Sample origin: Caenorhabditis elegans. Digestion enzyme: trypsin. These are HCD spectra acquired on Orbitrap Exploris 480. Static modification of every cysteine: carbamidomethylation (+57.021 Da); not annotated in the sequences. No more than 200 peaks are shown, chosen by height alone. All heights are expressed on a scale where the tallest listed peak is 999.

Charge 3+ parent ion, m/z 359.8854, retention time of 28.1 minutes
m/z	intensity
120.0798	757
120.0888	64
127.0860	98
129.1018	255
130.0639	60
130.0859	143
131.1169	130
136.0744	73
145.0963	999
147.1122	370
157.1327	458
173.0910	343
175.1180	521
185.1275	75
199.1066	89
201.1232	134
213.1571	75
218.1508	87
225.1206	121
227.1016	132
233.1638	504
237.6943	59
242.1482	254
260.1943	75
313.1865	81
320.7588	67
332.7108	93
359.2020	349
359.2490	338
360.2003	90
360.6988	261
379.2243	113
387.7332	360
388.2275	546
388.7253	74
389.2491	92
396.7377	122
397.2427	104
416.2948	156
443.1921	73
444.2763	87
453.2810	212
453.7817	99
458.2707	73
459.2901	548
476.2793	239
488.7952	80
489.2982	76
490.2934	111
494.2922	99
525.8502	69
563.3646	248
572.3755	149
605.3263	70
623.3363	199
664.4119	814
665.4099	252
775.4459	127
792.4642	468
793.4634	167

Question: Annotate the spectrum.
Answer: imm. F = 120.08 | a2 = 145.10 | int AI-CO = 157.13 | b2 = 173.09 | y1 = 175.12 | int AI = 185.13 | int IQ = 242.15 | int AIQ = 313.19 | y5 2+ = 332.71 | y6-H2O 2+ = 387.73 | y6-NH3 2+ = 388.23 | y6-NH3 2+ iso1 = 388.73 | y6 2+ = 396.74 | y6 2+ iso1 = 397.24 | y3 = 416.29 | y7-H2O 2+ = 444.28 | y7 2+ = 453.28 | y7 2+ iso1 = 453.78 | y8 2+ = 488.80 | y8 2+ iso1 = 489.30 | y4 = 563.36 | y5 = 664.41 | y5 iso1 = 665.41 | y6 = 792.46 | y6 iso1 = 793.46

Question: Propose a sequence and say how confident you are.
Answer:
1. TAIQTFIKR (confidence 99%)

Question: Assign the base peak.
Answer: m/z 145.0963 is assigned as a2, that is, the first 2 residues (TA), charge 1+, minus CO.

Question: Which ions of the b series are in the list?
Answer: b2.

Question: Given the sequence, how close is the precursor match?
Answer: Taking 359.8854 as the calculated m/z, the error equals +0.1 ppm.